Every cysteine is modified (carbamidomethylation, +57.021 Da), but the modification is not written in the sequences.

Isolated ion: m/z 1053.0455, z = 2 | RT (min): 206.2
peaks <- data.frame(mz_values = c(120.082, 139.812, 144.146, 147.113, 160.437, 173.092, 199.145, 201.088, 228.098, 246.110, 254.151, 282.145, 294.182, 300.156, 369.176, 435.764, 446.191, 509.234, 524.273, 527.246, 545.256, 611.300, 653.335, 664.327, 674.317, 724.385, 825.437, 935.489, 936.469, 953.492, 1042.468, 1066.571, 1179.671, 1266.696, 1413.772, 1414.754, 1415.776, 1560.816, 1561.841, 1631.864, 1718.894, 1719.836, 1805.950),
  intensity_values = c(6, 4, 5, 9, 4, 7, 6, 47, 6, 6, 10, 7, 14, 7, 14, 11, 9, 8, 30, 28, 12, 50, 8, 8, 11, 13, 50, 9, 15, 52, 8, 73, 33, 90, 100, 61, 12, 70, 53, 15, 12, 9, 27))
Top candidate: EAVSSAFFSLLQTLSTQ[Deamidated]FK, probability 0.99
Molecular formula: C97H149N21O31
Calculated monoisotopic mass: 2104.0728 Da
Matched intensity: 79%
Bonds covered: 16 of 18
Source protein: Myb-binding protein 1A (MYBBP1A, Q9BQG0)
Protein's organism: Homo sapiens
Measured neutral mass: 2104.076 Da
Stretches of unproven order: E1-A2, T16-Q17
Matched peaks: 120.082 (imm(F)), 147.113 (y1), 173.092 (a2), 201.088 (b2), 228.098 (internal SSA-H2O), 246.110 (internal SSA), 282.145 (b3-H2O), 294.182 (y2), 300.156 (b3), 369.176 (b4-H2O), 524.273 (y4), 527.246 (b6-H2O), 545.256 (b6), 611.300 (y5), 674.317 (b7-H2O), 724.385 (y6), 825.437 (y7), 935.489 (y8-H2O), 936.469 (y8-NH3), 953.492 (y8), 1066.571 (y9), 1179.671 (y10), 1266.696 (y11), 1413.772 (y12), 1560.816 (y13), 1631.864 (y14), 1718.894 (y15), 1805.950 (y16)

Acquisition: The sample was prepared from Homo sapiens. Sample details: run type: fraction series; strain: HEK293; material: cells; dose: 250 µg peptide; fraction: 03. Protease used: trypsin. For these spectra the fragmentation method was HCD.